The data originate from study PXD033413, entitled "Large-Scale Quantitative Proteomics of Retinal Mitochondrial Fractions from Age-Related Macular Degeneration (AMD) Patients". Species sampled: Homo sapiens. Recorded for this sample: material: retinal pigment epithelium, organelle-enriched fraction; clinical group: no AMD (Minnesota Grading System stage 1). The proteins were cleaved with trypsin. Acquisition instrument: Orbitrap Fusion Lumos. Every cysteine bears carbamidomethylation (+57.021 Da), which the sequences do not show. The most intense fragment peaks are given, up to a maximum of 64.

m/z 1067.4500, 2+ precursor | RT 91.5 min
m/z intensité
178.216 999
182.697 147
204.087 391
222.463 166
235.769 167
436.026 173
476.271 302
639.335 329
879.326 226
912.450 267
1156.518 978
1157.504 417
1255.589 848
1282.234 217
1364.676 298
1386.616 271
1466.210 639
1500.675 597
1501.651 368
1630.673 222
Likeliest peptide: DSSSQENMVEDCLYETVK
Confidence: 90%
Chemical formula: C86H136N22O37S2 | Calculated monoisotopic mass: 2132.8878 Da | Matched intensity: 45% | Backbone bonds with an ion: 7 of 17 | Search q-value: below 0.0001 | Neutral mass: 2132.885 Da | Residues whose order the peaks leave open: D1-E6, E10-D11, C12-L13, E15-K18
Matched peaks: 1156.518 (y9), 1255.589 (y10), 1500.675 (y12), 639.335 (y5), 476.271 (y4), 1386.616 (y11), 912.450 (y7)